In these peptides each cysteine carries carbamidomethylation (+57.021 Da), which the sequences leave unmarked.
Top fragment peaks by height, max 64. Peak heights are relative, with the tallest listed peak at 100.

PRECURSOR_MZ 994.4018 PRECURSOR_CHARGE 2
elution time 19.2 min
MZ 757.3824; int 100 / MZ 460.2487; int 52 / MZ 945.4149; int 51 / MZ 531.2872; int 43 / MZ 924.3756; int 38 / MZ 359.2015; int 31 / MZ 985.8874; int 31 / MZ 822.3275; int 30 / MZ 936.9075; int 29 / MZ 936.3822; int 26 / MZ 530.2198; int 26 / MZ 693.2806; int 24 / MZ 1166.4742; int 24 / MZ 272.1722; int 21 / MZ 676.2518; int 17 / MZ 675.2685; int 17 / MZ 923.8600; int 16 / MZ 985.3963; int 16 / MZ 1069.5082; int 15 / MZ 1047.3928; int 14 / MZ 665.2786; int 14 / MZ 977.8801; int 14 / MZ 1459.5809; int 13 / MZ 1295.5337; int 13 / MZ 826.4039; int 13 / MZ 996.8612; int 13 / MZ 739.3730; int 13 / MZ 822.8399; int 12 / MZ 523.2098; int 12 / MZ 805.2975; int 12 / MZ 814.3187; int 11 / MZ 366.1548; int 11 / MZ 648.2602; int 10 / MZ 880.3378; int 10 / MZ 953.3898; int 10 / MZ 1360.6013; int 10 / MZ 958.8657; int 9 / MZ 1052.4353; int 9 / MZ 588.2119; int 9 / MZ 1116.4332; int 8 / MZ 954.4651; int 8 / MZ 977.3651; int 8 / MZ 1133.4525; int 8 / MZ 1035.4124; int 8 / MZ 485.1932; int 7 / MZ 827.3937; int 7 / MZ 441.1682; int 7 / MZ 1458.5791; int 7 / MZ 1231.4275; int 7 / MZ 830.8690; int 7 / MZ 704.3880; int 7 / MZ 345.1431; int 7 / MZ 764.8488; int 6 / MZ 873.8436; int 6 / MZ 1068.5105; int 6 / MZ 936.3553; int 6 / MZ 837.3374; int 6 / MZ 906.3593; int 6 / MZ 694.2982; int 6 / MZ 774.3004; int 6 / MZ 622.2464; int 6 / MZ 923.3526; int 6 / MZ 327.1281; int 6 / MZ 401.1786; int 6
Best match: AASDGQYENQS(ph)PEATSPR
P(correct): 0.99
Modifications: phosphorylation on S11; Chemical formula: C77H119N24O36P; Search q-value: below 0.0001; Neutral mass: 1986.789 Da; Order not fixed by the main ion series: S3-D4, G5-Q6, P12-E13, P17-R18
Peak annotations: 272.1722 -> y_2, 327.1281 -> b_4-H2O, 345.1431 -> b_4, 359.2015 -> y_3, 460.2487 -> y_4, 530.2198 -> b_6, 531.2872 -> y_5, 648.2602 -> y_11++, 675.2685 -> b_7-H2O, 676.2518 -> b_7-NH3, 693.2806 -> b_7, 739.3730 -> y_7-H2O, 757.3824 -> y_7, 805.2975 -> b_8-NH3, 822.3275 -> b_8, 826.4039 -> y_8-H3PO4, 830.8690 -> y_15-H3PO4++, 906.3593 -> y_8-H2O, 923.3526 -> y_16++, 924.3756 -> y_8, 936.3822 -> b_9, 945.4149 -> parent-H3PO4++, 954.4651 -> y_9-H3PO4, 985.3963 -> parent-H2O++, 985.8874 -> parent-NH3++, 1035.4124 -> y_9-NH3, 1047.3928 -> b_10-NH3, 1052.4353 -> y_9, 1068.5105 -> y_10-H3PO4, 1133.4525 -> b_11-H3PO4, 1166.4742 -> y_10, 1231.4275 -> b_11, 1295.5337 -> y_11, 1360.6013 -> y_12-H3PO4, 1458.5791 -> y_12

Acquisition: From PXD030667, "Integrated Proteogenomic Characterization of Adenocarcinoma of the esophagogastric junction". Taxonomy: Homo sapiens. Digestion was done with trypsin. Spectra from autoflex.